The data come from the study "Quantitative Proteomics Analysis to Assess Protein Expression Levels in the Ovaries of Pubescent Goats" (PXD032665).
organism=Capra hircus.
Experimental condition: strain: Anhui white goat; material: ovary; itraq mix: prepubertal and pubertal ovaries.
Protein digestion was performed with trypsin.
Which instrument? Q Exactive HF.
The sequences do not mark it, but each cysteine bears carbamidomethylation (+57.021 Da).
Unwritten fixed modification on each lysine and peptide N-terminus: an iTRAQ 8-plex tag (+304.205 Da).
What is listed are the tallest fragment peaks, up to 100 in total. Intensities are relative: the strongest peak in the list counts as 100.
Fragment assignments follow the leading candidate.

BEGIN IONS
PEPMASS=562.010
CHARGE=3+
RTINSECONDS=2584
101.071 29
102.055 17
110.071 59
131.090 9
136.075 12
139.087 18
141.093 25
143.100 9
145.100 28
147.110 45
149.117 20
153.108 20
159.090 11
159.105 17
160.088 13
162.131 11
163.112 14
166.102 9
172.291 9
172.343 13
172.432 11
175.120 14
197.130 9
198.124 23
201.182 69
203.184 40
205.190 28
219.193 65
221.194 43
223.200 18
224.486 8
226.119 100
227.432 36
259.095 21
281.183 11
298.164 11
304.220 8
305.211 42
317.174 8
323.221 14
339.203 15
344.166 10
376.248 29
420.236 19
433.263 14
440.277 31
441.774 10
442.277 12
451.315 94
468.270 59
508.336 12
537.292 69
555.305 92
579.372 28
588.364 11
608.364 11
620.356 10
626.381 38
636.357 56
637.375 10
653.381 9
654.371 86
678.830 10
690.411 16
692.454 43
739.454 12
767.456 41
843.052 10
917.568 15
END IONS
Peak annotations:
101.071	immonium Q
136.075	immonium Y
305.211	tag ion
440.277	a1+
451.315	y1+
468.270	b1+
537.292	b2-H2O+
555.305	b2+
579.372	y2+
626.381	a3+
636.357	b3-H2O+
654.371	b3+
692.454	y3+
767.456	b4+
917.568	y5+
Best hit: YSVIPQIQK
ID confidence: secure, 99%
Modified residues: only the fixed ones; Chemical formula: C64[13C]14H130N18[15N]2O20; Matched intensity: 40%; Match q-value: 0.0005; Precursor neutral mass: 1683.008 Da; Order taken from the database: P5-Q6